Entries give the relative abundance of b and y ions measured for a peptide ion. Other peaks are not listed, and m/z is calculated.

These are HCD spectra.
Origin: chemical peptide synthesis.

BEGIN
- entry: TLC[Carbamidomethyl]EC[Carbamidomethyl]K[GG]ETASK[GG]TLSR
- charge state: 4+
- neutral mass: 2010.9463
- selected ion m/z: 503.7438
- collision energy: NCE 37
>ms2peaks
1) 175.119  21 (y(1))
2) 215.139  28 (b(2))
3) 262.151  39 (y(2))
4) 359.714  3 (y(5)^2+)
5) 375.170  4 (b(3))
6) 375.235  42 (y(3))
7) 403.230  8 (y(6)^2+)
8) 438.749  4 (y(7)^2+)
9) 476.283  100 (y(4))
10) 504.212  3 (b(4))
11) 718.421  15 (y(5))
12) 805.453  34 (y(6))
13) 876.490  21 (y(7))
14) 977.537  16 (y(8))
15) 1106.580  11 (y(9))
END

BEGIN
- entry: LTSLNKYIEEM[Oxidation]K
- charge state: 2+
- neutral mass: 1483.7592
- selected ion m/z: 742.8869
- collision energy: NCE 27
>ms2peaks
1) 147.113  27 (y(1))
2) 215.139  40 (b(2))
3) 294.148  23 (y(2))
4) 302.171  8 (b(3))
5) 423.191  24 (y(3))
6) 529.298  25 (b(5))
7) 535.763  21 (y(8)^2+)
8) 552.233  45 (y(4))
9) 592.305  20 (y(9)^2+)
10) 635.821  75 (y(10)^2+)
11) 657.393  26 (b(6))
12) 665.317  36 (y(5))
13) 686.345  50 (y(11)^2+)
14) 820.456  13 (b(7))
15) 828.381  100 (y(6))
16) 933.540  17 (b(8))
17) 1062.583  10 (b(9))
18) 1070.519  66 (y(8))
19) 1183.603  16 (y(9))
20) 1270.635  43 (y(10))
END

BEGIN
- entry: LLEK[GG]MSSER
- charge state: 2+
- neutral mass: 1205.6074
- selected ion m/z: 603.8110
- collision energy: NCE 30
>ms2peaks
1) 175.119  8 (y(1))
2) 227.175  33 (b(2))
3) 304.162  3 (y(2))
4) 356.218  6 (b(3))
5) 391.194  12 (y(3))
6) 426.206  12 (y(6)^2+)
7) 478.226  40 (y(4))
8) 490.727  23 (y(7)^2+)
9) 547.269  42 (y(8)^2+)
10) 598.356  7 (b(4))
11) 609.266  64 (y(5))
12) 729.396  6 (b(5))
13) 816.428  2 (b(6))
14) 851.404  48 (y(6))
15) 980.447  100 (y(7))
16) 1093.531  14 (y(8))
END

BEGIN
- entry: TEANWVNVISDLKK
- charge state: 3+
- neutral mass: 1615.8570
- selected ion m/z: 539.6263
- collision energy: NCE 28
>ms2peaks
1) 147.113  6 (y(1))
2) 231.098  56 (b(2))
3) 275.208  5 (y(2))
4) 295.679  2 (y(5)^2+)
5) 302.135  9 (b(3))
6) 352.221  7 (y(6)^2+)
7) 388.292  8 (y(3))
8) 401.755  3 (y(7)^2+)
9) 416.178  6 (b(4))
10) 458.777  10 (y(8)^2+)
11) 503.319  6 (y(4))
12) 508.311  8 (y(9)^2+)
13) 590.351  51 (y(5))
14) 601.351  20 (y(10)^2+)
15) 602.257  23 (b(5))
16) 658.372  18 (y(11)^2+)
17) 693.891  100 (y(12)^2+)
18) 701.325  5 (b(6))
19) 703.435  51 (y(6))
20) 758.412  13 (y(13)^2+)
21) 802.503  15 (y(7))
22) 815.368  10 (b(7))
23) 914.437  5 (b(8))
24) 916.546  47 (y(8))
25) 1015.615  12 (y(9))
26) 1201.694  3 (y(10))
END

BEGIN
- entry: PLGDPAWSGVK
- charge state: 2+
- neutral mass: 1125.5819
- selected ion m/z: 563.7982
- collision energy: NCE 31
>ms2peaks
1) 147.113  5 (y(1))
2) 211.144  28 (b(2))
3) 246.181  1 (y(2))
4) 268.166  8 (b(3))
5) 303.203  4 (y(3))
6) 372.706  3 (y(7)^2+)
7) 383.193  40 (b(4))
8) 390.235  13 (y(4))
9) 430.219  1 (y(8)^2+)
10) 551.282  3 (b(6))
11) 576.314  9 (y(5))
12) 647.351  3 (y(6))
13) 737.362  2 (b(7))
14) 744.404  100 (y(7))
15) 859.431  7 (y(8))
16) 881.415  4 (b(9))
17) 916.452  88 (y(9))
18) 980.484  1 (b(10))
19) 1029.536  38 (y(10))
END

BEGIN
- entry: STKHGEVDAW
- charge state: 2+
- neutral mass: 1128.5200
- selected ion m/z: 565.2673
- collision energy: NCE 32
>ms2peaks
1) 189.087  3 (b(2))
2) 205.097  100 (y(1))
3) 276.134  38 (y(2))
4) 317.182  1 (b(3))
5) 320.656  4 (b(6)^2+)
6) 370.190  7 (b(7)^2+)
7) 391.161  1 (y(3))
8) 427.704  42 (b(8)^2+)
9) 454.241  7 (b(4))
10) 463.222  22 (b(9)^2+)
11) 511.262  6 (b(5))
12) 521.751  2 (y(9)^2+)
13) 640.305  26 (b(6))
14) 739.373  28 (b(7))
15) 813.353  5 (y(7))
16) 854.400  44 (b(8))
17) 925.437  60 (b(9))
18) 941.448  6 (y(8))
END

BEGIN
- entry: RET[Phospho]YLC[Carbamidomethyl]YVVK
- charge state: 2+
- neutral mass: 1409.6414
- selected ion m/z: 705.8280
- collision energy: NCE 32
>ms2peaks
1) 147.113  100 (y(1))
2) 246.181  100 (y(2))
3) 286.151  23 (b(2))
4) 345.250  19 (y(3))
5) 372.160  8 (b(5)^2+)
6) 452.175  15 (b(6)^2+)
7) 467.165  15 (b(3))
8) 508.313  12 (y(4))
9) 630.228  11 (b(4))
10) 668.344  12 (y(5))
11) 743.312  37 (b(5))
12) 781.428  7 (y(6))
13) 903.343  67 (b(6))
14) 944.491  25 (y(7))
15) 1066.406  77 (b(7))
16) 1165.475  62 (b(8))
17) 1264.543  20 (b(9))
END

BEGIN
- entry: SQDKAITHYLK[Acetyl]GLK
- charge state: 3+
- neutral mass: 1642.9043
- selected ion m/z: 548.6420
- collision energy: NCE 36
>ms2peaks
1) 147.113  40 (y(1))
2) 159.113  1 (y(3)^2+)
3) 216.098  42 (b(2))
4) 260.197  10 (y(2))
5) 317.218  38 (y(3))
6) 331.125  13 (b(3))
7) 382.239  1 (y(6)^2+)
8) 441.227  24 (b(8)^2+)
9) 450.769  40 (y(7)^2+)
10) 459.220  6 (b(4))
11) 487.324  53 (y(4))
12) 501.293  25 (y(8)^2+)
13) 522.759  21 (b(9)^2+)
14) 530.257  22 (b(5))
15) 557.835  14 (y(9)^2+)
16) 579.301  6 (b(10)^2+)
17) 593.353  33 (y(10)^2+)
18) 600.408  64 (y(5))
19) 643.341  13 (b(6))
20) 657.401  22 (y(11)^2+)
21) 664.354  3 (b(11)^2+)
22) 692.865  7 (b(12)^2+)
23) 714.914  30 (y(12)^2+)
24) 744.389  20 (b(7))
25) 763.471  100 (y(6))
26) 881.448  11 (b(8))
27) 900.530  37 (y(7))
28) 1001.578  44 (y(8))
29) 1044.511  2 (b(9))
30) 1114.662  13 (y(9))
31) 1157.595  4 (b(10))
32) 1185.699  12 (y(10))
END

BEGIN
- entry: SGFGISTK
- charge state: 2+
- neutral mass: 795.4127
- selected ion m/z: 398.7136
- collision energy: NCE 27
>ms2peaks
1) 145.061  25 (b(2))
2) 147.113  9 (y(1))
3) 248.160  13 (y(2))
4) 292.129  4 (b(3))
5) 326.687  21 (y(6)^2+)
6) 335.193  36 (y(3))
7) 349.151  5 (b(4))
8) 448.277  13 (y(4))
9) 505.298  100 (y(5))
10) 652.366  37 (y(6))
11) 709.388  23 (y(7))
END

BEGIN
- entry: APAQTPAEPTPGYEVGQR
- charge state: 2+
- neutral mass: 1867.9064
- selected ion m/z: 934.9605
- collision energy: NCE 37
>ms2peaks
1) 169.097  41 (b(2))
2) 175.119  8 (y(1))
3) 240.134  14 (b(3))
4) 303.178  1 (y(2))
5) 360.199  8 (y(3))
6) 368.193  18 (b(4))
7) 459.267  17 (y(4))
8) 469.241  12 (b(5))
9) 566.293  1 (b(6))
10) 588.310  5 (y(5))
11) 700.844  1 (y(13)^2+)
12) 751.373  3 (y(6))
13) 766.373  2 (b(8))
14) 808.395  3 (y(7))
15) 905.448  34 (y(8))
16) 1006.495  4 (y(9))
17) 1103.548  100 (y(10))
18) 1232.591  10 (y(11))
19) 1303.628  10 (y(12))
20) 1400.680  93 (y(13))
21) 1501.728  11 (y(14))
22) 1629.787  1 (y(15))
23) 1700.824  4 (y(16))
END

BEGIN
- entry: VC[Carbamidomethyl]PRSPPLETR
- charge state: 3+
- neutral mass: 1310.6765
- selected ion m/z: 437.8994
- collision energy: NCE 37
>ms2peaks
1) 175.119  29 (y(1))
2) 260.106  14 (b(2))
3) 276.167  77 (y(2))
4) 300.650  1 (b(5)^2+)
5) 308.177  2 (y(5)^2+)
6) 349.176  1 (b(6)^2+)
7) 356.703  6 (y(6)^2+)
8) 405.209  14 (y(3))
9) 478.270  5 (y(8)^2+)
10) 513.260  5 (b(4))
11) 518.293  25 (y(4))
12) 526.796  100 (y(9)^2+)
13) 600.292  7 (b(5))
14) 606.811  34 (y(10)^2+)
15) 615.346  30 (y(5))
16) 712.399  29 (y(6))
17) 799.431  30 (y(7))
END

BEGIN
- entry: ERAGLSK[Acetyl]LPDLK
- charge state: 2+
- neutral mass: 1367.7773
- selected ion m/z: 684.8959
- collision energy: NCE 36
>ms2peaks
1) 147.113  30 (y(1))
2) 260.197  62 (y(2))
3) 286.151  3 (b(2))
4) 375.224  5 (y(3))
5) 392.719  7 (b(7)^2+)
6) 449.261  1 (b(8)^2+)
7) 472.277  41 (y(4))
8) 527.294  5 (b(5))
9) 585.361  5 (y(5))
10) 614.326  6 (b(6))
11) 620.375  5 (y(11)^2+)
12) 784.431  44 (b(7))
13) 842.498  2 (y(7))
14) 897.515  46 (b(8))
15) 1012.604  3 (y(9))
16) 1083.641  2 (y(10))
17) 1109.595  100 (b(10))
18) 1222.679  7 (b(11))
END